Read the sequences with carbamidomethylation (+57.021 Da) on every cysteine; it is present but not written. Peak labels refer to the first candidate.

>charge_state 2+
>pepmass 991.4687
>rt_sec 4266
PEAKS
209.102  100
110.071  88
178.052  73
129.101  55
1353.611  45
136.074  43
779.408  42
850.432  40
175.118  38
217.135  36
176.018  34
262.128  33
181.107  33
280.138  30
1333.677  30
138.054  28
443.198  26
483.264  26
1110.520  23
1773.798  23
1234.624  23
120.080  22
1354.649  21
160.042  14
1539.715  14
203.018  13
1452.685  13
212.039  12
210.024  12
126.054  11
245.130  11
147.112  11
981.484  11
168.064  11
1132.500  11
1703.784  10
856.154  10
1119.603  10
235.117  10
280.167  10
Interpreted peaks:
175.118  y(1) +R
483.264  y(5)
779.408  y(9)
850.432  y(10) +A
981.484  y(11) +M
1110.520  y(12) +E
1353.611  y(14) +GW
1452.685  y(15) +V
1539.715  y(16) +S
1773.798  y(18) +AY
209.102  b(2) +HA
280.138  b(3) +A
443.198  b(4) +Y
1132.500  b(10)
262.128  b(3)-H2O
181.107  a(2)
110.071  immonium H
136.074  immonium Y
Candidate: HAAYSVGWEMAPAGAPGPGR, probability 99%
PTMs: none | Error: -1.8 ppm | Species: Mus musculus | Stretches of unproven order: H1-A2, G7-W8, P12-A15, P16-G19

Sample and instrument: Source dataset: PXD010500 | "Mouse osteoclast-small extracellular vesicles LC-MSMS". Sample origin: Mus musculus. Cleaved with trypsin. The instrument in this experiment was Q Exactive.